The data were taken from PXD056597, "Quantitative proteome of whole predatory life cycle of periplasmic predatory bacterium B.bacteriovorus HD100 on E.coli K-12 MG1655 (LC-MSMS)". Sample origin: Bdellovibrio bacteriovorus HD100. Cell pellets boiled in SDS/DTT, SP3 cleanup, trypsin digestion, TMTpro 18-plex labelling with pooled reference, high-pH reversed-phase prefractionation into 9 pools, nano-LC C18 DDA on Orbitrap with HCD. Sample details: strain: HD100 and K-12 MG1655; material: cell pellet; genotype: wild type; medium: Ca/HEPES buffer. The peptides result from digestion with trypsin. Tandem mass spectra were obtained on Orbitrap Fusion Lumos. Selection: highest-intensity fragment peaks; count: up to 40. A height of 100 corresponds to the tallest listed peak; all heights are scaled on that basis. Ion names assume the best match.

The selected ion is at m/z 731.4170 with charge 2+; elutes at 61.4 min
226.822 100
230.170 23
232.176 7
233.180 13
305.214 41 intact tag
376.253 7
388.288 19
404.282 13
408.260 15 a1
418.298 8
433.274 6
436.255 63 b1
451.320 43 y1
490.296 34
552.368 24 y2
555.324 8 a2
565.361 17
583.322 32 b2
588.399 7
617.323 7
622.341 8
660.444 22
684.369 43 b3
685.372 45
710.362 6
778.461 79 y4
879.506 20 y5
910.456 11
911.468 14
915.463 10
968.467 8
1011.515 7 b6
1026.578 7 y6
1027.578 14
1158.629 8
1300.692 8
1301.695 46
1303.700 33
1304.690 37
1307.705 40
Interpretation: [TMTpro]-MFTPETK[TMTpro]
Assignment confidence: confident, 99%
Formula: C54[13C]14H110N10[15N]4O18S
Monoisotopic mass: 1460.8194 Da
Intensity explained: 40%
Bond coverage: 5 of 6
From protein: DUF333 domain-containing protein (Bd0083, Q6MRJ6)
Residues: 29-35
Protein's organism: Bdellovibrio bacteriovorus
Stretches of unproven order: P4-E5